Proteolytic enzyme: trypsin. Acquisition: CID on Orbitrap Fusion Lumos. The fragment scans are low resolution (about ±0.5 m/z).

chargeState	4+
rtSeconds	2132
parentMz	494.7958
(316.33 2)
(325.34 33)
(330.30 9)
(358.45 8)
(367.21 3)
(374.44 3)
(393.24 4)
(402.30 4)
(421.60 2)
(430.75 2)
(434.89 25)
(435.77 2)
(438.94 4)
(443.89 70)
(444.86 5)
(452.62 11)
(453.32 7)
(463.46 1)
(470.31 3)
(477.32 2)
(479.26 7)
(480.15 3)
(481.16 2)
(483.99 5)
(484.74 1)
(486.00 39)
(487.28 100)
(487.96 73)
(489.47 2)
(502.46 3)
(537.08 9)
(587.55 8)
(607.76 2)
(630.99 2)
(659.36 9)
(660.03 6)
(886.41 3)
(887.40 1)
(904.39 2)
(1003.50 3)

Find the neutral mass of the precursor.
1975.154 Da. Working: subtract the proton mass 1.00728 from the m/z, then multiply by 4.

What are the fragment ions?
| m/z | ion |
|---|---|
| 487.28 | y4^2 |
| 443.89 | b6-H2O^2 |
| 452.62 | b6^2 |
| 330.30 | b3^2 |
| 537.08 | y5^2 |
| 659.36 | b3 or y8^2 |
| 587.55 | y6^2 |
| 402.30 | b5^2 |
| 393.24 | b5-H2O^2 |
| 438.94 | y3^2 |
| 886.41 | b6-H2O |
| 367.21 | b1 |
| 1003.50 | b7 |
| 904.39 | b6 |
| 887.40 | b6-H2O isotope |

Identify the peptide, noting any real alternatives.
* (+229.16)-HYEGSTVPE(+14.02)K(+229.16)K(+229.16) [0.90]